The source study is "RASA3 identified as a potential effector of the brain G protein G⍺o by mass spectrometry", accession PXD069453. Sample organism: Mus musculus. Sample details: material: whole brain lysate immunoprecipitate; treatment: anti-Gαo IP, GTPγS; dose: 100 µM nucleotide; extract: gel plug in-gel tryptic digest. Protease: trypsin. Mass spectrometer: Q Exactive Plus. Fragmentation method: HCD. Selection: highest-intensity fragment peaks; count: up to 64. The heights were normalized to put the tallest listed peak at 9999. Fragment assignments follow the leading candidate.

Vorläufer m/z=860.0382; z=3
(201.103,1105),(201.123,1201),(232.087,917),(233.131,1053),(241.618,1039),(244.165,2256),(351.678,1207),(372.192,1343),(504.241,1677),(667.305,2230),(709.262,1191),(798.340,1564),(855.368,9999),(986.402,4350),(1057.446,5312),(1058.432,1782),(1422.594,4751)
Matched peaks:
y4+: 504.24
y5+ +Y: 667.31
y6+ +M: 798.34
y7+ +G: 855.37
y8+ +M: 986.40
y9+ +A: 1057.45
b2+ +VT: 201.12
b13+: 1422.59
y3-H2O+: 372.19
Shortlist:
1. VTYMVHDFEEGGGVAMGMYNQDK (confidence 0.90)
Elemental formula: C111H164N28O37S3
Monoisotopic mass: 2577.0974 Da
Source protein: Isocitrate dehydrogenase [NADP] cytoplasmic (Idh1, O88844)
Protein's organism: Mus musculus
Order not shown by the fragments: V1-T2, Y3-G13, N20-K23